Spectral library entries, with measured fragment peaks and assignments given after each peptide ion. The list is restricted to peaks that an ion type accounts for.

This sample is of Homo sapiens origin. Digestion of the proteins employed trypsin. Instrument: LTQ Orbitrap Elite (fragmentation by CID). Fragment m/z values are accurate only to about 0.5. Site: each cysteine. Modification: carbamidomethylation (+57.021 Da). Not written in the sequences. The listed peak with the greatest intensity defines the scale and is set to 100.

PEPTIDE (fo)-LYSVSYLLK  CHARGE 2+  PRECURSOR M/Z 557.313
	305.0 (10) b2+
	374.2 (12) b3-H2O+
	392.2 (7) b3+
	473.2 (39) b4-H2O+
	486.8 (21) y8++
	491.3 (16) b4+
	536.3 (35) y4+
	537.2 (13) y4+ 13C
	548.4 (100) parent-H2O++
	578.2 (14) b5+
	623.4 (71) y5+
	722.5 (25) y6+
	809.6 (26) y7+
	854.5 (9) b7+
	967.5 (22) b8+
Assignment confidence: high, 90%